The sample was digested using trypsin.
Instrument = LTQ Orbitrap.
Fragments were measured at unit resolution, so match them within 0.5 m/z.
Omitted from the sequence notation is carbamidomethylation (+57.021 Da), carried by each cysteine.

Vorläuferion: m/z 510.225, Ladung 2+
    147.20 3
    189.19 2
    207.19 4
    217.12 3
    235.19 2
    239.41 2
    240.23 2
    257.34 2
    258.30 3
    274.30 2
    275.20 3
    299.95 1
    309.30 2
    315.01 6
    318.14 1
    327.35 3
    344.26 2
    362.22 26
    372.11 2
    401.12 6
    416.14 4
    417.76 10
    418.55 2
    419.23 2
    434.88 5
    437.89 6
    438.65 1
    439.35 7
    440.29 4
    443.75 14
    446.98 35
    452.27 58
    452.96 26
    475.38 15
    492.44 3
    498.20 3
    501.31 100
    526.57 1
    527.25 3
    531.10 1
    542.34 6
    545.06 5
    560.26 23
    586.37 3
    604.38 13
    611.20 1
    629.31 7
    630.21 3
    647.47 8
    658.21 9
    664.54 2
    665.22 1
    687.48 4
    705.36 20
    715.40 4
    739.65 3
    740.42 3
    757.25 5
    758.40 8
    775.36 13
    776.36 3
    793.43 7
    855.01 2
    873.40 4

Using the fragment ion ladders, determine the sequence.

The precursor's neutral mass is 1018.435 Da, given m/z 510.225 and charge 2+.

Stepping through the y ions from the C-terminus, beginning from water plus a proton (19.018):
y1 147.20: +128.18 = K/Q
y2 275.20: +128.00 = K/Q
y3 362.22: +87.02 = S
y4 475.38: +113.16 = L/I
y5 604.38: +129.00 = E
y6 705.36: +100.98 = T
Step from the final y ion to the whole peptide (MH+): 314.08 = possibly K/Q + W (order not shown)

b series (read from the N-terminus; start 1.007, a proton):
b2 315.01: +314.00 = possibly K/Q + W (order not shown)
b3 416.14: +101.13 = T
b4 545.06: +128.92 = E
b5 658.21: +113.15 = L/I
b7 873.40: +215.19 = possibly K/Q + S, or N + T (order not shown)
What remains between the final b ion and the whole peptide (MH+, less water)? 128.03 = K/Q

These steps get as far as <314.00>TELS(K/Q)(K/Q), leaving the gaps open. Any L could be I.

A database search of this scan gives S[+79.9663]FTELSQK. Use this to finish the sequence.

The gap of 314.00 is S[+79.9663]F, calculated 314.067.
Peptide mass: 1018.437 Da (calculated).

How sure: 0.99
Peak identities: 147.20 is y1, 275.20 is y2, 362.22 is y3, 475.38 is y4, 604.38 is y5, 705.36 is y6, 315.01 is b2, 416.14 is b3, 545.06 is b4, 658.21 is b5, 873.40 is b7, 586.37 is y5-H2O, 417.76 is y7-H2O++, 217.12 is b2-H3PO4, 318.14 is b3-H3PO4, 560.26 is b5-H3PO4, 775.36 is b7-H3PO4, 501.31 is precursor-H2O++, 776.36 is b7-H3PO4 isotope